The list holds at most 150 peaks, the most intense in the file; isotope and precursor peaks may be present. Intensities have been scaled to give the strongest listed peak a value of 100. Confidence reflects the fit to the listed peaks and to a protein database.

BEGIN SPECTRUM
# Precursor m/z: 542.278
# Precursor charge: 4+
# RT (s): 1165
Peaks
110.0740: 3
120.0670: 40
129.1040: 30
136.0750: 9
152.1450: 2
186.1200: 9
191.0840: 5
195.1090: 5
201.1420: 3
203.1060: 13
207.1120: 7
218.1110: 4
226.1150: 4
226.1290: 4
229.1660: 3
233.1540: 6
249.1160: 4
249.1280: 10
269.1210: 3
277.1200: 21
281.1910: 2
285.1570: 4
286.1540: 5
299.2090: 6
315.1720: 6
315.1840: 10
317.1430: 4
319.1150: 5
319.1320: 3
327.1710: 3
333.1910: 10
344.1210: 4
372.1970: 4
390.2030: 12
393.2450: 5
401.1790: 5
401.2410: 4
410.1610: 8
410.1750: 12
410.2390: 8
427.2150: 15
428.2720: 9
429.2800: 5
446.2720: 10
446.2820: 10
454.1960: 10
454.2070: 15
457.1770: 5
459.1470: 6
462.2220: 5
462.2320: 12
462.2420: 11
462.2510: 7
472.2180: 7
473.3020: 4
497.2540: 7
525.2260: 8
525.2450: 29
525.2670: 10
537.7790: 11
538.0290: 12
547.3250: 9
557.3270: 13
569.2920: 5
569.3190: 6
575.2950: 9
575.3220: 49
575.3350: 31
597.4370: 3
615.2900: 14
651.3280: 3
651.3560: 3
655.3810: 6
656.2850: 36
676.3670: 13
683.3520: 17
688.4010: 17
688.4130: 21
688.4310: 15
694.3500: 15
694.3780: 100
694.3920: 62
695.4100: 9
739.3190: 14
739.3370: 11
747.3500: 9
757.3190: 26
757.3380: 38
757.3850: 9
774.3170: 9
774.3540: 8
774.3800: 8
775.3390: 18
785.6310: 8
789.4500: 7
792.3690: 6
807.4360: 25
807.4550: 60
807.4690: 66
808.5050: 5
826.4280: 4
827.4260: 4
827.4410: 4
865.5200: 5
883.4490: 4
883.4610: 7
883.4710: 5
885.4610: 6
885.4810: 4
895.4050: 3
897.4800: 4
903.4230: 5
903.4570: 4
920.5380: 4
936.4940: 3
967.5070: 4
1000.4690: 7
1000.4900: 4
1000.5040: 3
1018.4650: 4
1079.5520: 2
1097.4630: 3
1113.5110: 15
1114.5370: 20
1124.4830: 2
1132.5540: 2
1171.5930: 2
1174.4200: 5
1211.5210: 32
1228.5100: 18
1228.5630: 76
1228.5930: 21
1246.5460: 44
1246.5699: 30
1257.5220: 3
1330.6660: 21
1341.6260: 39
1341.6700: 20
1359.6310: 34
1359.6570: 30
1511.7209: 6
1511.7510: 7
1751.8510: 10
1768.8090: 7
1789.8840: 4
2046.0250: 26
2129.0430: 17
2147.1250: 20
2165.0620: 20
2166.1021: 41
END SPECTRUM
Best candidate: EGERAMTKDNNLLGKFELT
Probability correct: 90%
Could also be: nothing close
Bond coverage: 9 of 18; Organism: Homo sapiens; Precursor neutral mass: 2165.083 Da; Residues the ladder does not order: E1-R4, A5-T7, G14-E17
Labelled peaks:
- y1, 120.0670
- y2, 233.1540
- internal LGK, 299.2090
- internal GKF, 333.1910
- internal DNN, 344.1210
- internal FEL, 390.2030
- b4-18, 454.2070
- internal GKFE, 462.2320
- b4, 472.2180
- b5-18, 525.2450
- parent-18^4+, 537.7790
- parent-17^4+, 538.0290
- b6-18, 656.2850
- y6-18, 676.3670
- y6, 694.3780
- a7, 747.3500
- b7-18, 757.3380
- b7, 775.3390
- y7-18, 789.4500
- y7, 807.4550
- b8, 903.4230
- y8, 920.5380
- b9-18, 1000.4690
- b9, 1018.4650
- b11, 1246.5460
- b12-18, 1341.6260
- b12, 1359.6310
- b14-18, 1511.7209

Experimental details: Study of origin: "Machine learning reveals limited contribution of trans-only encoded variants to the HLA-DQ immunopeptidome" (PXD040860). The sample was sourced from Homo sapiens. Sample conditions: run type: fraction series; strain: IHW09090; material: HLA-homozygous B lymphoblastoid cells; medium: RPMI with 15% fetal bovine serum and sodium pyruvate; extract: HLA-DQ-bound peptides (SPVL3 antibody affinity eluate); fraction: RP-HPLC fraction 22. The samples were not digested with a protease. What were the spectra measured on? TripleTOF 5600.